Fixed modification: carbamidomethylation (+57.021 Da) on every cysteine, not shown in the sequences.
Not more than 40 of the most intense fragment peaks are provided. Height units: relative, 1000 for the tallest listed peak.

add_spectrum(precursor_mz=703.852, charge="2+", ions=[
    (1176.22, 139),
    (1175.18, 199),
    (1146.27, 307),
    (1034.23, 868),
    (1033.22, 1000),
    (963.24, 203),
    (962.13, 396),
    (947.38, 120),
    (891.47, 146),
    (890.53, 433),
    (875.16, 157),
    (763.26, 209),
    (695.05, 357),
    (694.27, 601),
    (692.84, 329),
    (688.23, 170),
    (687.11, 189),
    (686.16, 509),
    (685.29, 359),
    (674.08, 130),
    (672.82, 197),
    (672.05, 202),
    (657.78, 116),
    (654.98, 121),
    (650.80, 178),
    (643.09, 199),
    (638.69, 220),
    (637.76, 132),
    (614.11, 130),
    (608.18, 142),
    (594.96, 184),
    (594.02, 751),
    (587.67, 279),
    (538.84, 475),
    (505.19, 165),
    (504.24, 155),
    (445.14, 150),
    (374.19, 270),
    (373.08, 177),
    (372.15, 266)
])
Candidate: M[+15.9949]LIASDTEQAVGR
Reliability: 90%
Other contenders: none found
PTMs: oxidation on M1 | Chemical formula: C57H99N17O22S | Theoretical neutral mass: 1405.6871 Da | Cleavages seen: 5 of 12 | Source protein: Flavodoxin-like domain-containing protein (KP509_36G044100, A0A8T2QC15) | Location: 562-574 | Organism: Ceratopteris richardii | Observed mass: 1405.689 Da
Fragment annotation:
- y8, 875.16
- y9, 962.13
- y10, 1033.22
- y11, 1146.27
- b3, 374.19
- b4, 445.14
- b11, 1175.18
- y9 isotope, 963.24
- b11 isotope, 1176.22

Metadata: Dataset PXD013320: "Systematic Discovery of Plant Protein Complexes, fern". Sample origin: Ceratopteris richardii. Experimental condition: run type: fraction series; material: frond extract; extract: native extract, size exclusion chromatography. Peptides were generated by digestion with trypsin. The spectra were recorded on Orbitrap Fusion. Low-resolution MS/MS; allow 0.5 m/z on fragment masses.